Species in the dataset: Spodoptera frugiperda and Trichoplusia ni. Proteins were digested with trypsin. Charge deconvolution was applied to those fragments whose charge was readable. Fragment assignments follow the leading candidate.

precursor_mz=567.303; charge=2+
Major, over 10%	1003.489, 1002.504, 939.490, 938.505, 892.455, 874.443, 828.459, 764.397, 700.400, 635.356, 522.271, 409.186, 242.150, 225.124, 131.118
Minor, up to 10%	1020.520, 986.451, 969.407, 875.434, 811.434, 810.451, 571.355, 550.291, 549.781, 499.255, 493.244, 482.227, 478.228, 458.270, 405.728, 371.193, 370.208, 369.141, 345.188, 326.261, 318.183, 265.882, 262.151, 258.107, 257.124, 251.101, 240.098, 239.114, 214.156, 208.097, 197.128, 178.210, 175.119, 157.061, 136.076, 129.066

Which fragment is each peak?
175.119 (y1 +R) | 262.151 (y2 +S) | 409.186 (y3 +M(ox)) | 522.271 (y4 +I) | 635.356 (y5 +L) | 318.183 (y5++) | 764.397 (y6 +E) | 892.455 (y7 +Q) | 1020.520 (y8 +Q) | 242.150 (b2 +IQ) | 370.208 (b3 +Q) | 499.255 (b4 +E) | 345.188 (y3-CH4SO) | 458.270 (y4-CH4SO) | 571.355 (y5-CH4SO) | 700.400 (y6-CH4SO) | 828.459 (y7-CH4SO) | 874.443 (y7-H2O) | 875.434 (y7-NH3) | 1002.504 (y8-H2O) | 1003.489 (y8-NH3) | 225.124 (b2-NH3) | 482.227 (b4-NH3) | 214.156 (a2) | 240.098 (internal-QE-H2O) | 257.124 (internal-QQ) | 258.107 (internal-QE) | 371.193 (internal-QEL)

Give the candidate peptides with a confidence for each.
IQQELIM(ox)SR
How sure: 99%

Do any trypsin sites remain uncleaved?
The peptide contains none.

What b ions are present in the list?
b2, b3 and b4.

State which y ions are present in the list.
y1, y2, y3, y4, y5, y6, y7 and y8.

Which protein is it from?
Transcriptional coactivator YAP1-like isoform X1 (LOC113502200, A0A7E5WH23, Trichoplusia ni), residues 306 to 314.